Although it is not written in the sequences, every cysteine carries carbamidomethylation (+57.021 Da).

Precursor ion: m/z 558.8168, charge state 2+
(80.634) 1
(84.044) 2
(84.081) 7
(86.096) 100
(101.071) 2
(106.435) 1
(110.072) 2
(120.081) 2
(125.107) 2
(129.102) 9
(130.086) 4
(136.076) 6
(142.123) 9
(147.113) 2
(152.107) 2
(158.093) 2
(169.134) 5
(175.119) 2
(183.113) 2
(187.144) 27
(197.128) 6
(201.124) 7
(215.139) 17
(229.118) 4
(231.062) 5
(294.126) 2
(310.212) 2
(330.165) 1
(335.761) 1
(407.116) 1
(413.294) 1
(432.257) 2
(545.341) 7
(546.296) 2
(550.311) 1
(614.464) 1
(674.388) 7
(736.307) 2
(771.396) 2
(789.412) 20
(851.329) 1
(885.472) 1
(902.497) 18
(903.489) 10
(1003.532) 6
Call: LTLDEIREK [99%]
Modified residues: none; Calculated monoisotopic mass: 1115.6186 Da; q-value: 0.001; Precursor neutral mass: 1115.619 Da; Order not fixed by the main ion series: L1-T2, R7-E8
Fragment assignments:
(80.634) 1 ?
(84.044) 2 imm(E-H2O)
(84.081) 7 imm(K-NH3)
(86.096) 100 imm(L/I)
(101.071) 2 ?
(106.435) 1 ?
(110.072) 2 ?
(120.081) 2 ?
(125.107) 2 ?
(129.102) 9 y1-H2O
(130.086) 4 y1-NH3
(136.076) 6 ?
(142.123) 9 ?
(147.113) 2 y1
(152.107) 2 ?
(158.093) 2 ?
(169.134) 5 ?
(175.119) 2 ?
(183.113) 2 ?
(187.144) 27 a2
(197.128) 6 b2-H2O
(201.124) 7 LD-CO internal
(215.139) 17 b2
(229.118) 4 LD internal
(231.062) 5 ?
(294.126) 2 ?
(310.212) 2 b3-H2O
(330.165) 1 TLD internal
(335.761) 1 ?
(407.116) 1 ?
(413.294) 1 ?
(432.257) 2 y3
(545.341) 7 y4
(546.296) 2 ?
(550.311) 1 ?
(614.464) 1 ?
(674.388) 7 y5
(736.307) 2 ?
(771.396) 2 y6-H2O
(789.412) 20 y6
(851.329) 1 ?
(885.472) 1 y7-NH3
(902.497) 18 y7
(903.489) 10 ?
(1003.532) 6 ?

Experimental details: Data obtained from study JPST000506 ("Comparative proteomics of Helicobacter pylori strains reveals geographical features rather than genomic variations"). Recorded for this sample: organism: Helicobacter pylori. The protease here was trypsin.